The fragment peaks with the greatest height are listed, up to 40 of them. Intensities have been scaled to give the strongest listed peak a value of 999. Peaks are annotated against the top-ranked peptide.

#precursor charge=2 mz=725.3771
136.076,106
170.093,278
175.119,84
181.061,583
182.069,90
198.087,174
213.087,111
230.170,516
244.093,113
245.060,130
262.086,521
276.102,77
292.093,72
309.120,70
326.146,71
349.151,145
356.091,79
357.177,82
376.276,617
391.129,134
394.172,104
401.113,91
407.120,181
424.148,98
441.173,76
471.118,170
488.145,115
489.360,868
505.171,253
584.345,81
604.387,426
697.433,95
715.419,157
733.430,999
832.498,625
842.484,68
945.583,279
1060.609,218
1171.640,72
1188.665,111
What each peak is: y1 +K[TMT6plex] 376.276, y2 +L 489.360, y3 +D 604.387, y4 +E 733.430, y5 +V 832.498, y6 +L 945.583, y7 +D 1060.609, y8 +Q 1188.665, b2 +NM[Oxidation] 262.086, b4 +QD 505.171, y4-18 715.419, y8-17 1171.640, b2-64 198.087, b2-17 245.060, b3-64 326.146, b4-64 441.173, b4-17 488.145, internal-QD 244.093, internal-M[Oxidation]Q 276.102, internal-QDL 357.177, internal-M[Oxidation]QD 391.129, tag ion 230.170
Ranking:
#1 NM[Oxidation]QDLVEDLK[TMT6plex] [very high]
PTMs: oxidation on M2 and a TMT 6/10/11-plex tag on K10 | Explained intensity: 73% | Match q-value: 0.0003 | Neutral mass: 1448.740 Da | Order not shown by the fragments: N1-M2

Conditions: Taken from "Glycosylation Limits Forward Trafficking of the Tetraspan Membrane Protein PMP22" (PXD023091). The sample under study is from Homo sapiens. Sample conditions: strain: HEK293; material: cell lysate; treatment: anti-myc co-immunoprecipitation (PMP22 bait); extract: anti-myc immunoprecipitate; method: TMT 6-plex, MudPIT LC-MS/MS. Protease used: trypsin. Fragmentation used: HCD.